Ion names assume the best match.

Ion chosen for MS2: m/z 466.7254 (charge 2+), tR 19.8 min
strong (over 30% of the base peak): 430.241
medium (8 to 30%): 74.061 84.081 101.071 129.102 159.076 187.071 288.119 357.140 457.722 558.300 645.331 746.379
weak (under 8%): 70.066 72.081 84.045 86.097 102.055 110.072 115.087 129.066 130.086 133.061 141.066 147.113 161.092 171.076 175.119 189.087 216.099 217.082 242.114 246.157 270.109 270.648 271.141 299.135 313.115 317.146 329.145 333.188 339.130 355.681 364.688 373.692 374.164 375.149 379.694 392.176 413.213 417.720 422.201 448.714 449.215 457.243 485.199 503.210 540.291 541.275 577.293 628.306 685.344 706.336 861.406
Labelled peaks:
  175.119 y1+ +R
  246.157 y2+ +A
  333.188 y3+ +S
  430.241 y4+ +P
  558.300 y5+ +Q
  645.331 y6+ +S
  746.379 y7+ +T
  373.692 y7++
  861.406 y8+ +D
  187.071 b2+ +AD
  288.119 b3+ +T
  375.149 b4+ +S
  503.210 b5+ +Q
  413.213 y4-NH3+
  540.291 y5-H2O+
  541.275 y5-NH3+
  270.648 y5-H2O++
  271.141 y5-NH3++
  628.306 y6-NH3+
  364.688 y7-H2O++
  422.201 y8-H2O++
  270.109 b3-H2O+
  357.140 b4-H2O+
  485.199 b5-H2O+
  159.076 a2+
  457.722 precursor-H2O++
  161.092 int TS-CO
  171.076 int TS-H2O
  189.087 int TS
  216.099 int SQ
  217.082 int DT
  299.135 int TSQ-H2O
  317.146 int TSQ
  70.066 immonium P
  74.061 immonium T
  84.045 immonium Q-NH3
  101.071 immonium Q
Best candidate: ADTSQPSAR
Confidence: 99%
Modified residues: none | Monoisotopic mass: 931.4359 Da | Intensity explained: 76% | Cleavages seen: 8 of 8 | Protein: Histone-lysine N-methyltransferase EHMT2 (EHMT2, Q96KQ7) | Precursor neutral mass: 931.436 Da | Residues whose order the peaks leave open: none

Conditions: Sampled organism(s): Homo sapiens. Sample details: material: glioblastoma cell line cells. Spectra were acquired by HCD fragmentation.